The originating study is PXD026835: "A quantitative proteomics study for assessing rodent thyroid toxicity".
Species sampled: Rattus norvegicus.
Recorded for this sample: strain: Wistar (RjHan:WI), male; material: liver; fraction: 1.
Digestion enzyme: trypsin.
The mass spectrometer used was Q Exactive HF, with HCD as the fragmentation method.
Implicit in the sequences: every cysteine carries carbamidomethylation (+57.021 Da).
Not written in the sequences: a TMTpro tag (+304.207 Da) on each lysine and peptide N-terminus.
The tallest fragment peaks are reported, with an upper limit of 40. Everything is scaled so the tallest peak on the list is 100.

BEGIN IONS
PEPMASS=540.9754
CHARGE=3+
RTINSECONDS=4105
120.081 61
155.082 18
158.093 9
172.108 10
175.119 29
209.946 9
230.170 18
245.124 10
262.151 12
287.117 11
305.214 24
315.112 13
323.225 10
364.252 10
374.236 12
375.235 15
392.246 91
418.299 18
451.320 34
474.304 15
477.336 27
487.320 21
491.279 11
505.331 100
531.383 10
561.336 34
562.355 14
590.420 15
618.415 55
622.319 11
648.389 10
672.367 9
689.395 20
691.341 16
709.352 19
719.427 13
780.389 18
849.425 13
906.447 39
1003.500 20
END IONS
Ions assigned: 175.119 y_1 +R; 262.151 y_2 +S; 375.235 y_3 +I; 474.304 y_4 +V; 561.336 y_5 +S; 689.395 y_6 +Q; 849.425 y_7 +C; 906.447 y_8 +G; 1003.500 y_9 +P; 392.246 b_1 +S; 505.331 b_2 +L; 618.415 b_3 +L; 158.093 y_1-NH3; 245.124 y_2-NH3; 672.367 y_6-NH3; 487.320 b_2-H2O; 364.252 a_1; 477.336 a_2; 590.420 a_3; 155.082 internal-PG; 315.112 internal-PGC; 305.214 tag ion
Sequences that fit:
#1 SLLPGCQSVISR, 0.99
Chemical formula: C63[13C]7H122N18[15N]2O21S; Precursor mass error: +3.3 ppm; Matched intensity: 66%; Bond coverage: 11 of 11; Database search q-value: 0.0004; Taxon: Rattus norvegicus; Order not fixed by the main ion series: none